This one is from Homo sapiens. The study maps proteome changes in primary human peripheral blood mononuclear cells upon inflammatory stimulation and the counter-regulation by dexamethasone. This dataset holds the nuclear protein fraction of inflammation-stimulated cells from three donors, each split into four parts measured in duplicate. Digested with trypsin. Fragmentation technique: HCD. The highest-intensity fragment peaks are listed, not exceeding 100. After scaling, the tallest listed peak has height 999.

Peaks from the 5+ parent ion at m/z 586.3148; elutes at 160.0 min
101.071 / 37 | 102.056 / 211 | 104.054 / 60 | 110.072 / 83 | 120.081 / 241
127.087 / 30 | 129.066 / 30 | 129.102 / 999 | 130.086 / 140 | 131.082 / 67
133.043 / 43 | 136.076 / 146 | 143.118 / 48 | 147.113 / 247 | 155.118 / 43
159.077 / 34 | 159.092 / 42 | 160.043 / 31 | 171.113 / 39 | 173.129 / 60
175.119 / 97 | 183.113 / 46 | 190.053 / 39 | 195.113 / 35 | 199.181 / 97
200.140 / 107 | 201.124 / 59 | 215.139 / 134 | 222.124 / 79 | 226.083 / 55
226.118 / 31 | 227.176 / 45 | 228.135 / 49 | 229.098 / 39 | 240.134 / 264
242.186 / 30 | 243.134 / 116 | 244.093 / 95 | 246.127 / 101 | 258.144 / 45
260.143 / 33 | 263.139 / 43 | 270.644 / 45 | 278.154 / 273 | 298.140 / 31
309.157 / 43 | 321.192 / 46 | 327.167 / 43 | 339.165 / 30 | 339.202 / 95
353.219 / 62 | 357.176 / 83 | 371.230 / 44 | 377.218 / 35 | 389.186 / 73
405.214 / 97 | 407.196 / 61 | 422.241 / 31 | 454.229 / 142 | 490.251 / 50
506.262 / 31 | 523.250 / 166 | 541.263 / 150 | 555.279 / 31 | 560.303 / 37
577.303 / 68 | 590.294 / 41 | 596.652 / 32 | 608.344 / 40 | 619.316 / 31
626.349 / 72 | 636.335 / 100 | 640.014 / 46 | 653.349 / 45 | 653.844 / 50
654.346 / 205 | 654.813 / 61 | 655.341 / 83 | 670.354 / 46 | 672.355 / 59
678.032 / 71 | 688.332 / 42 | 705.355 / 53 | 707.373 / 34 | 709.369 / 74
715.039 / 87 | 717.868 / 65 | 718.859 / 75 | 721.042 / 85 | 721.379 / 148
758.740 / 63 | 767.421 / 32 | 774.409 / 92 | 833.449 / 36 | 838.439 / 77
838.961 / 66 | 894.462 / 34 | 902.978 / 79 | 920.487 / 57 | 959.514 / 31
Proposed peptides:
#1 (-17.03)-QKVDSLLENLEKIEKEQSKQAVEMK (99%)
Precursor error: +1.9 ppm | Share of listed intensity explained: 58% | From protein: Heterogeneous nuclear ribonucleoproteins C1/C2 (HNRNPC, P07910) | Position in protein: 205-229 | Protein's organism: Homo sapiens | Order taken from the database: Q1-K2, E11-K12, K15-Q17
Peak labels: y1 = 147.11, y2 = 278.15, y3 = 407.20, y4 = 506.26, y5 = 577.30, y6 = 705.36, y7 = 833.45, y8 = 920.49, y11++ = 653.35, y12++ = 717.87, y13++ = 774.41, y15++ = 902.98, y16++ = 959.51, y16+++ = 640.01, y17+++ = 678.03, y18+++ = 721.04, y19+++ = 758.74, b2 = 240.13, b3 = 339.20, b4 = 454.23, b5 = 541.26, b6 = 654.35, b7 = 767.42, y1-H2O = 129.10, y1-NH3 = 130.09, y2-H2O = 260.14, y3-H2O = 389.19, y6-NH3 = 688.33, y15-NH3++ = 894.46, b2-H2O = 222.12, b3-H2O = 321.19, b5-H2O = 523.25, b6-H2O = 636.34, a6 = 626.35, int. LEN-H2O = 339.17, int. LEK-H2O = 353.22, int. LEN = 357.18, int. LEK = 371.23, Q immonium = 101.07, E immonium = 102.06, M immonium = 104.05, y11++ M+1 = 653.84, y18+++ M+1 = 721.38